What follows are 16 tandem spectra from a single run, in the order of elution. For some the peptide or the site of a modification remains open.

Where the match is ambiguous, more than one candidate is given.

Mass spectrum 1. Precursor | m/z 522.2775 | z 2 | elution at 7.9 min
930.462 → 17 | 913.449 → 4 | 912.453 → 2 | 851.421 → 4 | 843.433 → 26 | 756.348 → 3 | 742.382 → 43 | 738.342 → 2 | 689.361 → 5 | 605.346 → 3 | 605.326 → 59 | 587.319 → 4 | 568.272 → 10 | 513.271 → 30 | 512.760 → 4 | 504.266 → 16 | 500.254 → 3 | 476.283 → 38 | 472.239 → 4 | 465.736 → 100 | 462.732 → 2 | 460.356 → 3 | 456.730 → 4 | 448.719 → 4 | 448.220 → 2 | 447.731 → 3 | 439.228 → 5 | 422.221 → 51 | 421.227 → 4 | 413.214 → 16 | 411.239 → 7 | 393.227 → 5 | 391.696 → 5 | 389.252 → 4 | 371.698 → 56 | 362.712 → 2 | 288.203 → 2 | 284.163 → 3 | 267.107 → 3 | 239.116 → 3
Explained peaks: {"y2": 288.203, "y3": 389.252, "y4": 476.283, "y5": 605.326, "y6": 742.382, "y6 2+": 371.698, "y7": 843.433, "y7 2+": 422.221, "y8": 930.462, "y8 2+": 465.736, "b4": 439.228, "b5": 568.272, "b7": 756.348, "y5-H2O": 587.319, "y7-H2O 2+": 413.214, "y8-H2O": 912.453, "y8-NH3": 913.449, "y8-H2O 2+": 456.730, "b3-H2O": 284.163, "b4-H2O": 421.227, "b7-H2O": 738.342, "b8-H2O": 851.421, "parent-H2O 2+": 513.271, "int. TH": 239.116, "int. HE": 267.107}
Matches:
1. ISTHESTIR (0.99)

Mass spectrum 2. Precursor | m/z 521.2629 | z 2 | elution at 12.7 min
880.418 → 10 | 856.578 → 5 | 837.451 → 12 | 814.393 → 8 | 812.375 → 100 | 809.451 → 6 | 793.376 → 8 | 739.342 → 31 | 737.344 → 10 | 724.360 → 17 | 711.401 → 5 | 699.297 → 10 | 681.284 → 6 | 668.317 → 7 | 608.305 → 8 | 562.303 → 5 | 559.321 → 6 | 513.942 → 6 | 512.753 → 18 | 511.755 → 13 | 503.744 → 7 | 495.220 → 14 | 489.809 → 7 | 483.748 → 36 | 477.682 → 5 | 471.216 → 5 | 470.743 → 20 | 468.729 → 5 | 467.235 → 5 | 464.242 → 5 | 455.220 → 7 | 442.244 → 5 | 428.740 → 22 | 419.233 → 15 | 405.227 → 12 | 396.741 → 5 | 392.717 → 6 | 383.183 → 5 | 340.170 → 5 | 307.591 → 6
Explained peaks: {"y4": 455.220, "y6": 699.297, "y7": 812.375, "y8 2+": 470.743, "b6": 724.360, "b7": 837.451, "b7 2+": 419.233, "b8 2+": 483.748, "y6-H2O": 681.284, "a7": 809.451, "parent-NH3 2+": 512.753, "int. LEDH": 495.220}
Matches:
1. TKLEDHLEG (0.99)

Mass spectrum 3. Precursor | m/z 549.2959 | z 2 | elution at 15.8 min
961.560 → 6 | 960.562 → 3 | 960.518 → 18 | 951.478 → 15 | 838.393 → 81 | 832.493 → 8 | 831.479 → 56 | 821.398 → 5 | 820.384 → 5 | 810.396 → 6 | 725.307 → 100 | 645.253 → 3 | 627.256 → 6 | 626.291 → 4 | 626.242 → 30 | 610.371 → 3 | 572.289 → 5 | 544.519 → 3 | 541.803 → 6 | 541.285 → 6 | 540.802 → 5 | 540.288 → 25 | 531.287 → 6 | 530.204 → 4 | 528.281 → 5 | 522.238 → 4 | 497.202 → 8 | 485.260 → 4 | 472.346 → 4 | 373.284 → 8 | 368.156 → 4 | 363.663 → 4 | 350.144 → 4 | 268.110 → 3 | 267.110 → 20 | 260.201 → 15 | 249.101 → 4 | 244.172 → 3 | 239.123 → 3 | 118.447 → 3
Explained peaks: {"y2": 260.201, "y3": 373.284, "y4": 472.346, "y7": 831.479, "y8": 960.518, "b2": 267.110, "b3": 368.156, "b4": 497.202, "b4 2+": 249.101, "b5": 626.242, "b6": 725.307, "b7": 838.393, "b8": 951.478, "b3-H2O": 350.144, "b7-H2O": 820.384, "a7": 810.396, "parent-H2O 2+": 540.288}
Matches:
1. HETQ[+0.9840]EVLIK (0.98)

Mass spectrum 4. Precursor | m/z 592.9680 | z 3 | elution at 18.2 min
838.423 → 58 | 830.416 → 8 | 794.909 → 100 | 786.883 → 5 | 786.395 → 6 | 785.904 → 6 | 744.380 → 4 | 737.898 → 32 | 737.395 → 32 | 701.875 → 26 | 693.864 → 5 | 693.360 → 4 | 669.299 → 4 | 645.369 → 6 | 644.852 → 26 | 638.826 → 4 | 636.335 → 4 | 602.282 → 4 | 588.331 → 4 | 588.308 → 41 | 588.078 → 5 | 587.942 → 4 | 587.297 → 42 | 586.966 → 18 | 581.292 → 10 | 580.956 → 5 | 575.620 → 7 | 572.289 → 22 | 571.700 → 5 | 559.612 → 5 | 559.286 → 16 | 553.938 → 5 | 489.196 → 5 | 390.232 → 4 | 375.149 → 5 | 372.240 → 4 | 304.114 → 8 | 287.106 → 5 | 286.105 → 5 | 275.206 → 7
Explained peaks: {"y2": 275.206, "y3": 390.232, "y9 2+": 588.308, "y10 2+": 644.852, "y11 2+": 701.875, "y12 2+": 737.395, "y13 2+": 794.909, "y14 2+": 838.423, "y14 3+": 559.286, "b3": 304.114, "b4": 375.149, "b5": 489.196, "b6": 602.282, "y10-NH3 2+": 636.335, "y11-NH3 2+": 693.360, "y13-H2O 2+": 785.904, "y13-NH3 2+": 786.395, "b3-H2O": 286.105, "parent-H2O 3+": 586.966, "parent-NH3 3+": 587.297, "y11-NH3 2+ M+1": 693.864, "y12 2+ M+1": 737.898}
Matches:
1. TSDANINW[+15.9949]NNLKDKK (0.65)

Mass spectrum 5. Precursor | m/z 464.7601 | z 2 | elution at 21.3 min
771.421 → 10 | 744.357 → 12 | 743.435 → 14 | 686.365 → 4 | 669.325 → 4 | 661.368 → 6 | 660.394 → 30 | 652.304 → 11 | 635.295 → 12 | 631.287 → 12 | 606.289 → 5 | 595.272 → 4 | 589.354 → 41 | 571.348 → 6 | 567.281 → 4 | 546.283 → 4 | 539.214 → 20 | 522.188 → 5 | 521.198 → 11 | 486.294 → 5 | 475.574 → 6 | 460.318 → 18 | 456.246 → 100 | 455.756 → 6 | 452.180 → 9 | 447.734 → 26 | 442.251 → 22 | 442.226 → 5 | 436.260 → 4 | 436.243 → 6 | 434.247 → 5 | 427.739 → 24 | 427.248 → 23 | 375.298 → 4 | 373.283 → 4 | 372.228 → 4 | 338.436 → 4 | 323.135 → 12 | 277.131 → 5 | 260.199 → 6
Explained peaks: {"y2": 260.199, "y3": 373.283, "y4": 460.318, "y5": 589.354, "y6": 660.394, "y7": 743.435, "y7 2+": 372.228, "y8 2+": 436.243, "b7": 669.325, "y5-H2O": 571.348, "y8-H2O 2+": 427.248, "y8-NH3 2+": 427.739, "b4-NH3": 323.135, "b5-NH3": 452.180, "b6-NH3": 539.214, "b7-NH3": 652.304, "parent-H2O 2+": 455.756, "parent-NH3 2+": 456.246}
Matches:
1. GQT[-18.0106]AESLLK (0.90)

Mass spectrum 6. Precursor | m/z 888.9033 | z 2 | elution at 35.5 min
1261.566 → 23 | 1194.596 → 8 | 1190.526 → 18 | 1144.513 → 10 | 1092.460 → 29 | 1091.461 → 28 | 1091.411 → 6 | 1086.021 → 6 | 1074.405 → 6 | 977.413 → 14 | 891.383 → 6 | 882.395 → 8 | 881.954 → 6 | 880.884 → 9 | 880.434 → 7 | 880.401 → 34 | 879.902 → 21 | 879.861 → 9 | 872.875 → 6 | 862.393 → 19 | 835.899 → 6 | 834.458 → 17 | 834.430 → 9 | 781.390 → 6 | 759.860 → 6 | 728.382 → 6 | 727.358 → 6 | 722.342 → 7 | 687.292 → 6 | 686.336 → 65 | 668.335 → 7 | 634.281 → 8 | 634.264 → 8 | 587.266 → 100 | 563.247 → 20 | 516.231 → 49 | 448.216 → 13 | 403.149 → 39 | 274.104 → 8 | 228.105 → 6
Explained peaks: {"y4": 448.216, "y5": 563.247, "y6": 634.281, "y8": 862.393, "y9": 977.413, "y10": 1091.461, "y11": 1190.526, "y12": 1261.566, "b2": 274.104, "b3": 403.149, "b4": 516.231, "b5": 587.266, "b6": 686.336, "parent-H2O 2+": 879.902, "parent-H2O 2+ M+1": 880.401, "y10 M+1": 1092.460}
Matches:
1. [+57.0215]-SEELAVNDDLADSDAR (0.75)

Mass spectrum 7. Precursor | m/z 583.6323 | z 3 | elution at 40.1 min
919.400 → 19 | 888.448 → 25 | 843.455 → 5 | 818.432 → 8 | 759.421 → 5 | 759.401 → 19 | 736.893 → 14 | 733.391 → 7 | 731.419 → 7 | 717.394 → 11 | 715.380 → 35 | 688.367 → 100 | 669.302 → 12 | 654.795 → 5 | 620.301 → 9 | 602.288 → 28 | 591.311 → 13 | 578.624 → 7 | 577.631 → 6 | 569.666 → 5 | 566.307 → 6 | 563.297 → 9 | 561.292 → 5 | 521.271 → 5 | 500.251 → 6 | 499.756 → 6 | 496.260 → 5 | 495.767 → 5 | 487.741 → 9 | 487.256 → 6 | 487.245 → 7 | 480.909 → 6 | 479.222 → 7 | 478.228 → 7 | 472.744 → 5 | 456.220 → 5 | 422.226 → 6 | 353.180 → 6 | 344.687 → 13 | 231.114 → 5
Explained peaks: {"y3": 478.228, "y4": 591.311, "y5": 688.367, "y5 2+": 344.687, "y6": 759.401, "y7": 888.448, "y12 2+": 736.893, "b5": 620.301, "b6": 733.391, "y8-H2O 2+": 499.756, "y8-NH3 2+": 500.251, "b5-H2O": 602.288, "b6-H2O": 715.380, "b7-H2O 2+": 422.226, "b8-NH3 2+": 487.245, "parent-H2O 3+": 577.631}
Matches:
1. EFKSQLQEAPLEW[+15.9949]K (0.75)

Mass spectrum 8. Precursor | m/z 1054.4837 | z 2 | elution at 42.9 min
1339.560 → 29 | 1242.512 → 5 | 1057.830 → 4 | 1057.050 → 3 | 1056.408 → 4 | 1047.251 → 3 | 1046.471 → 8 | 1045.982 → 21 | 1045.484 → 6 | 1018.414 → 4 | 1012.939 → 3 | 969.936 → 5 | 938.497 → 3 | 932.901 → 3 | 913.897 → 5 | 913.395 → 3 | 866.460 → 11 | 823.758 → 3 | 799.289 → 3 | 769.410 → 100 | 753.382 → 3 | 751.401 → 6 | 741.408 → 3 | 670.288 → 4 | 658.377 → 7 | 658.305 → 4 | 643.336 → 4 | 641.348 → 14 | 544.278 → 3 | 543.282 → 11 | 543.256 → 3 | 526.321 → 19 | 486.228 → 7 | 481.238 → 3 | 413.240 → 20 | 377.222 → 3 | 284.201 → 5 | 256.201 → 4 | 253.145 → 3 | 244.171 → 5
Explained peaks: {"y5": 543.282, "y6": 658.305, "y11": 1242.512, "y12": 1339.560, "y12 2+": 670.288, "b2": 284.201, "b3": 413.240, "b4": 526.321, "b5": 641.348, "b6": 769.410, "b7": 866.460, "b6-H2O": 751.401, "a2": 256.201, "parent-H2O 2+": 1045.484, "parent-NH3 2+": 1045.982}
Matches:
1. [+57.0215]-LLELDQPPQDDEDPDSPK (0.40)

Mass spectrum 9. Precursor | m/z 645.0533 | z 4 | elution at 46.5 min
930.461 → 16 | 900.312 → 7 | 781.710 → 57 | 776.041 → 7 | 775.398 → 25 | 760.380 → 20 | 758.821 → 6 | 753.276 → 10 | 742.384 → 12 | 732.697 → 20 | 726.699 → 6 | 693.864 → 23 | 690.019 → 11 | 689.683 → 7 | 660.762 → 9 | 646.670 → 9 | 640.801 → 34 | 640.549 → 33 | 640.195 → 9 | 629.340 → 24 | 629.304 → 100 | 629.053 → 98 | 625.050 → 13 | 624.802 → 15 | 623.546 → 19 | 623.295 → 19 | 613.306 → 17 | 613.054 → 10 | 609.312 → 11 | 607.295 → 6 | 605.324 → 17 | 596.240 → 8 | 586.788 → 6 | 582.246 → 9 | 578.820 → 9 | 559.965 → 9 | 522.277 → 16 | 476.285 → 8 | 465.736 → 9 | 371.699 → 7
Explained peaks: {"y4": 476.285, "y5": 605.324, "y6": 742.384, "y6 2+": 371.699, "y8": 930.461, "y8 2+": 465.736, "y9 2+": 522.277, "y10 2+": 578.820, "y11 2+": 629.340, "y12 2+": 693.864, "y13 2+": 775.398, "y14 3+": 559.965, "y16 3+": 646.670, "y17 3+": 689.683, "y18 3+": 732.697, "y20 4+": 623.295, "b5": 640.195, "b6": 753.276, "b7": 900.312, "b9 2+": 596.240, "b10 2+": 660.762, "b12-H2O 2+": 758.821, "parent-CH4SO 4+": 629.053, "parent-H2O 4+": 640.549, "parent-NH3 4+": 640.801, "y20 4+ M+1": 623.546, "parent-CH4SO 4+ M+1": 629.304, "y17 3+ M+1": 690.019}
Matches:
1. SMM[+31.9898]EEIM[+15.9949]KYETLISTHESTIR (0.55)
2. SM[+31.9898]MEEIM[+15.9949]KYETLISTHESTIR (0.30)
The doubt is over which residue is modified.

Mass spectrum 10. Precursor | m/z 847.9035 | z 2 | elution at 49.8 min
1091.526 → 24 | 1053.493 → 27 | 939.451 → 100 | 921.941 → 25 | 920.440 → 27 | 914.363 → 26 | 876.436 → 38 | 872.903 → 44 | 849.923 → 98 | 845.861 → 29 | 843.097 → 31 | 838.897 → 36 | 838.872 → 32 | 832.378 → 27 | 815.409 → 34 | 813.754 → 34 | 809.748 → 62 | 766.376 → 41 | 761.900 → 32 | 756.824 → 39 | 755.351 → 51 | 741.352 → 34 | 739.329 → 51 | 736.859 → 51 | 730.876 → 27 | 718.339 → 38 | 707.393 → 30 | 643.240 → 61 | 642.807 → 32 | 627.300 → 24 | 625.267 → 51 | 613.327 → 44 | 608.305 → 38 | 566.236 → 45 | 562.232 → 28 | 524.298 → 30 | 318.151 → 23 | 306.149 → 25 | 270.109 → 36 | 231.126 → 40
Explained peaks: no assignments
Matches: unassigned

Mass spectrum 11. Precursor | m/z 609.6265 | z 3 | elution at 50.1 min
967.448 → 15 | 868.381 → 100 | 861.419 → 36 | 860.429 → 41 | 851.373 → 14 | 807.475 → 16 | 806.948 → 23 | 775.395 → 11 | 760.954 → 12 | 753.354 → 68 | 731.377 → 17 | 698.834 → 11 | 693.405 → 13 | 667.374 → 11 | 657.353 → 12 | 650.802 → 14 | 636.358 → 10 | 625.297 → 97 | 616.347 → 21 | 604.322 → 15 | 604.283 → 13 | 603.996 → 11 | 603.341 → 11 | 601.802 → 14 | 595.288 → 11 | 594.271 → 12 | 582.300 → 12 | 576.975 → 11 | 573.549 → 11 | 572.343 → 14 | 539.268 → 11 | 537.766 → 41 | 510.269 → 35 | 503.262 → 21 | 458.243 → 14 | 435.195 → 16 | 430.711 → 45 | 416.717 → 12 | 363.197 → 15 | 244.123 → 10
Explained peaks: {"y3": 363.197, "y4": 510.269, "y5": 625.297, "y6": 753.354, "y7": 868.381, "y8": 967.448, "b4": 503.262, "b5": 616.347, "b6": 731.377, "b7": 860.429, "b7 2+": 430.711, "b9 2+": 537.766, "b6-CH4SO": 667.374, "b11-NH3 2+": 650.802}
Matches:
1. [+57.0215]-M[+15.9949]KGLIDEVDQDFTSR (0.45)
2. M[+15.9949]K[+57.0215]GLIDEVDQDFTSR (0.20)
The doubt is over which residue is modified.

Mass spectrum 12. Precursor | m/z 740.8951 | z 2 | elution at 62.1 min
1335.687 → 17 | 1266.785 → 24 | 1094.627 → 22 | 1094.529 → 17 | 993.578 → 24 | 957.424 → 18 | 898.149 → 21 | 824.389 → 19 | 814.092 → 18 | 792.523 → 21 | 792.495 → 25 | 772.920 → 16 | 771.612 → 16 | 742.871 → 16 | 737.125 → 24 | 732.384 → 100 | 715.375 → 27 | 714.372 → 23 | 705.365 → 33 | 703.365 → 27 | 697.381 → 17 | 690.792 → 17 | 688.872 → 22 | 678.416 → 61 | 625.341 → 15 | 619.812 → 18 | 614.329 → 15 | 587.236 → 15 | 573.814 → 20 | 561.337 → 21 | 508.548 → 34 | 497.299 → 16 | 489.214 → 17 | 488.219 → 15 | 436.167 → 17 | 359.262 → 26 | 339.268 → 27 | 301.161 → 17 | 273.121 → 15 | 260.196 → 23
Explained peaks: {"y2": 260.196, "y3": 359.262, "y6": 678.416, "y8": 993.578, "y8 2+": 497.299, "y9": 1094.627, "y12 2+": 697.381, "b3": 273.121, "b5": 488.219, "y12-NH3 2+": 688.872, "b9-H2O": 957.424, "parent-NH3 2+": 732.384}
Matches:
1. SQGNTW[+15.9949]LTAFVLK (0.60)

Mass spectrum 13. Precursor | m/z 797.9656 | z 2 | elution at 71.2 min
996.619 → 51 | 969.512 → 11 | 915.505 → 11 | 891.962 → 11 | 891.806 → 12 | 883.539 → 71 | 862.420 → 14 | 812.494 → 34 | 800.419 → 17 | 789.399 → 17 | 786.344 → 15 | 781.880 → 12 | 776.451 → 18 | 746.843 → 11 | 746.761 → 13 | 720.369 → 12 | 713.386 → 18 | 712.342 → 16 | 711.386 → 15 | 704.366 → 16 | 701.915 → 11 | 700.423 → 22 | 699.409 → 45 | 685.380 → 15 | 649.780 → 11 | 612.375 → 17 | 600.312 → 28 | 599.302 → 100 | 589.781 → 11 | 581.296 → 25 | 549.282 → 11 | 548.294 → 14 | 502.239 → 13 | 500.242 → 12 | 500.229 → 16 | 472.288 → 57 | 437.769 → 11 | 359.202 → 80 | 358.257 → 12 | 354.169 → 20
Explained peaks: {"y3": 359.202, "y4": 472.288, "y6": 699.409, "y7": 812.494, "y8": 883.539, "y9": 996.619, "y11 2+": 612.375, "b4": 500.229, "b5": 599.302, "b3-H2O": 354.169, "b5-H2O": 581.296}
Matches:
1. Q[+0.9840]LEQVIAINLLPSR (0.90)
2. QLEQ[+0.9840]VIAINLLPSR (0.10)
The doubt is over which residue is modified.

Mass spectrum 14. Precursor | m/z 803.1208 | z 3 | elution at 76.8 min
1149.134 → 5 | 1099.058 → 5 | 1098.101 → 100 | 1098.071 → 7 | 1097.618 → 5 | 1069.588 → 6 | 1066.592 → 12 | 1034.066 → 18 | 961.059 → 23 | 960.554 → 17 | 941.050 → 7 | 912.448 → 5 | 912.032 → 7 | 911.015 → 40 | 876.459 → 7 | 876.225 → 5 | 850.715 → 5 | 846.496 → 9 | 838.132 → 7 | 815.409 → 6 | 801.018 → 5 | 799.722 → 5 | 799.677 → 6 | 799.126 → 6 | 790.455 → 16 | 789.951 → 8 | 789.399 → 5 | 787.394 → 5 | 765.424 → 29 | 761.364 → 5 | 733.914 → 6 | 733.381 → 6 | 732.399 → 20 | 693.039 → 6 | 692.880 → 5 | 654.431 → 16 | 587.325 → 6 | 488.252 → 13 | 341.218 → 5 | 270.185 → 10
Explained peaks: {"y6": 654.431, "y13 2+": 789.951, "y14 2+": 846.496, "y15 2+": 911.015, "y16 2+": 960.554, "y17 2+": 1034.066, "y18 2+": 1069.588, "y19 2+": 1098.101, "y19 3+": 732.399, "y20 3+": 765.424, "b3": 270.185, "b4": 341.218, "b5": 488.252, "b6": 587.325, "y16 2+ M+1": 961.059}
Matches:
1. IVGAM[+15.9949]VQ[+0.9840]IITYRDYLPLVLGR (0.85)

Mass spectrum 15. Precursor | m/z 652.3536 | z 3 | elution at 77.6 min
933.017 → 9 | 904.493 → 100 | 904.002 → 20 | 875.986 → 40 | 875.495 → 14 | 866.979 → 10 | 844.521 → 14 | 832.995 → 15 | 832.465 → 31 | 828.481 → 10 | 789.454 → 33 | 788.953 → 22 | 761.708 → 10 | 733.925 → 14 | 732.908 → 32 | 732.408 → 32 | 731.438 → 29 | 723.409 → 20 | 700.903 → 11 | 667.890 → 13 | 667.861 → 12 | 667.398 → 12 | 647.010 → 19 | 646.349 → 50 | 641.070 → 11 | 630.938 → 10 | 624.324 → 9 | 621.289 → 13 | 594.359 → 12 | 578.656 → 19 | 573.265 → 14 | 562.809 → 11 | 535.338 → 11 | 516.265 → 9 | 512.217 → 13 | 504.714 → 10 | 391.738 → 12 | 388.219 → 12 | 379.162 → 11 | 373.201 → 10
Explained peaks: {"y6": 731.438, "y7": 844.521, "y10 2+": 594.359, "y11 2+": 667.890, "y12 2+": 732.408, "y13 2+": 788.953, "y14 2+": 832.465, "y15 2+": 875.986, "y16 2+": 904.493, "b4": 379.162, "b6": 621.289, "y12-H2O 2+": 723.409, "y15-H2O 2+": 866.979, "parent-H2O 3+": 646.349, "y12 2+ M+1": 732.908, "y13 2+ M+1": 789.454}
Matches:
1. FGSSLEFTELLTLVN[+0.9840]RK (0.90)

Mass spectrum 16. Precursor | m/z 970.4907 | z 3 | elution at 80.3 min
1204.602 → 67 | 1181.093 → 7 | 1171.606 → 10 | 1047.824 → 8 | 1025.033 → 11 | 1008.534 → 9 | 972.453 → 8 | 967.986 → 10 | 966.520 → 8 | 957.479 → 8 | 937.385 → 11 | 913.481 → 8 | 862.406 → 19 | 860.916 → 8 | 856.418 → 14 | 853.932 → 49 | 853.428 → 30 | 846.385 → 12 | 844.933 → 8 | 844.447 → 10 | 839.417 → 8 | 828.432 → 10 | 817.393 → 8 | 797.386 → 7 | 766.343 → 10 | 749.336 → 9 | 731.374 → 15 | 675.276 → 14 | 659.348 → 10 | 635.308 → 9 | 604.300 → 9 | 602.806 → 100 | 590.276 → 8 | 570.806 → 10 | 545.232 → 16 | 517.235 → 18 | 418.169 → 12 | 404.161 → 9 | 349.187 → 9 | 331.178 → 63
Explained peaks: no assignments
Matches: no peptide assigned

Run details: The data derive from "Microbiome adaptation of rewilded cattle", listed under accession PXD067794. Species of origin: Bos taurus. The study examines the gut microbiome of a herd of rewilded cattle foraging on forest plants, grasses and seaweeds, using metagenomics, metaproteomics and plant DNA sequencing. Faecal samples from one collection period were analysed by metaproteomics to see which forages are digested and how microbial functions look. The sample was digested using trypsin. Source instrument: timsTOF Pro.